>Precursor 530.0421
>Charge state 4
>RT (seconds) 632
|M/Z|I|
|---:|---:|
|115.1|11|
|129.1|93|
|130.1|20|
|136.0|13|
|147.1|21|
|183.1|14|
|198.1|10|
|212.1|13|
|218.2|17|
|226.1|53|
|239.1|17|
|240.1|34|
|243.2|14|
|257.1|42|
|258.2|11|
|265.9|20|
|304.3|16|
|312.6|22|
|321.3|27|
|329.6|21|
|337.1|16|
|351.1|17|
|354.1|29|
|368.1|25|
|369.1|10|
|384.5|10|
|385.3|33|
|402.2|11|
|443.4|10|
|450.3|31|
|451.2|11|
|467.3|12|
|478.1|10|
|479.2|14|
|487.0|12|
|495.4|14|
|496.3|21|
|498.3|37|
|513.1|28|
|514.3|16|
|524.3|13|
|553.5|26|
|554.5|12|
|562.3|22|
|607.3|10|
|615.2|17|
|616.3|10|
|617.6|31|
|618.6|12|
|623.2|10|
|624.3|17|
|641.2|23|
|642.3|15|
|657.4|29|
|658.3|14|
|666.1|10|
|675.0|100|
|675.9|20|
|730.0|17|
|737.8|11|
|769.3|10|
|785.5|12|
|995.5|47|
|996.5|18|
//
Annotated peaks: 147.1 is y1 | 218.2 is y2 | 657.4 is y6 | 785.5 is y7 | 498.3 is y9++ | 675.0 is y12++ | 450.3 is y12+++ | 257.1 is b2 | 513.1 is b4 | 641.2 is b5 | 321.3 is b5++ | 769.3 is b6 | 239.1 is b2-H2O | 240.1 is b2-NH3 | 368.1 is b3-NH3 | 496.3 is b4-NH3 | 624.3 is b5-NH3 | 129.1 is b2++ or y1-H2O | 385.3 is b3 or b6++ | 995.5 is y9 or y17++ | 658.3 is y6 13C
Proposed peptide: KQQQQQPQQPIQKPDVAK
Posterior probability: 99%
Modifications: none | From protein: RAB6-interacting golgin (Gorab, Q8IQQ4) | Species: Drosophila melanogaster

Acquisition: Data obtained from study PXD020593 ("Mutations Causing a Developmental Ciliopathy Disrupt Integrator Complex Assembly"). Organisms in this study: Drosophila melanogaster and Homo sapiens. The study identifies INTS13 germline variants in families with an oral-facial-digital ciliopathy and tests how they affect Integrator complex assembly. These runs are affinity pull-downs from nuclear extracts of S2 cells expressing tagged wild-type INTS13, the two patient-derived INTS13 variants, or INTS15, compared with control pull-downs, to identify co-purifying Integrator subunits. The sample: strain: S2. The enzyme used for digestion was trypsin. Data were collected on Orbitrap Fusion. Low-resolution MS/MS; allow 0.5 m/z on fragment masses.